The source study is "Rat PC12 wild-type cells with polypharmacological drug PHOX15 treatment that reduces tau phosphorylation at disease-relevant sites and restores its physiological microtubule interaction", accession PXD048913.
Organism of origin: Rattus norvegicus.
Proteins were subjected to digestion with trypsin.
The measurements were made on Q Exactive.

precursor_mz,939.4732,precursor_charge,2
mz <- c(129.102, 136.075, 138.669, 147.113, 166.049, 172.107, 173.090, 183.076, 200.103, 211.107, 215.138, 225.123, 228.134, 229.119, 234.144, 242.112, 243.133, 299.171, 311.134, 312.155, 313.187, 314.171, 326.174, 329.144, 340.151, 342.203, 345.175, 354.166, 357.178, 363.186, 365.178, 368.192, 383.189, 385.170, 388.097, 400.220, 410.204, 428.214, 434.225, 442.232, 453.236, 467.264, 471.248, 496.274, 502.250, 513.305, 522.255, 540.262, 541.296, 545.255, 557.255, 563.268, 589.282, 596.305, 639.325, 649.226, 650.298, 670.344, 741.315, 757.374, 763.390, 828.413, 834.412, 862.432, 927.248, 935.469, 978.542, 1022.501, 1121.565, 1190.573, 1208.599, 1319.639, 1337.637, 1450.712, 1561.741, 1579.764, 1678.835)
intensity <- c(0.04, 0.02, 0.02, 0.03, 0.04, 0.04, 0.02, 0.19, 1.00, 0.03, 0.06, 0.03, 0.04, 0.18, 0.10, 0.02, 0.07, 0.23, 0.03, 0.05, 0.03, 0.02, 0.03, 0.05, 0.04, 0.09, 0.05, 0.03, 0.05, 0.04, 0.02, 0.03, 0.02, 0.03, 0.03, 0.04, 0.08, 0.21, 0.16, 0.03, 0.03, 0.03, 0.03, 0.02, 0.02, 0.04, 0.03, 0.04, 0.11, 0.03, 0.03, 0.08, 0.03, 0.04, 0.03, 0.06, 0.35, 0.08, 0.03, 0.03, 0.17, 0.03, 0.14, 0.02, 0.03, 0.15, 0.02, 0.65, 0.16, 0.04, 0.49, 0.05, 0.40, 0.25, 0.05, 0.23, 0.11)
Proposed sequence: AQVELESVSTALSEAESK (prob. 0.99)
Modifications: none
Theoretical neutral mass: 1876.9266 Da
Precursor mass error: +2.8 ppm
Matched intensity: 86%
Protein: Myosin heavy chain 14 (Myh14, A0A8I6A9A3)
Protein positions: 1347-1364
Organism: Rattus norvegicus
Identified fragments: y1 at 147.113, y2 at 234.144, y3 at 363.186, y4 at 434.225, y5 at 563.268, y6 at 650.298, y7 at 763.390, y8 at 834.412, y9 at 935.469, y10 at 1022.501, y11 at 1121.565, y12 at 1208.599, y13 at 1337.637, y14 at 1450.712, y15 at 1579.764, y16 at 1678.835, b2 at 200.103, b3 at 299.171, b4 at 428.214, b5 at 541.296, b6 at 670.344, b7 at 757.374, y1-H2O at 129.102, y3-H2O at 345.175, y5-H2O at 545.255, y12-H2O at 1190.573, y13-H2O at 1319.639, y15-H2O at 1561.741, b2-NH3 at 183.076, b4-H2O at 410.204, a2 at 172.107, a4 at 400.220, a5 at 513.305, int(TA) at 173.090, int(VE-H2O) at 211.107, int(EL-CO) at 215.138, int(EL-H2O) at 225.123, int(QV) at 228.134, int(VE) at 229.119, int(EL) at 243.133, int(VEL) at 342.203, int(QVE) at 357.178, int(VELE) at 471.248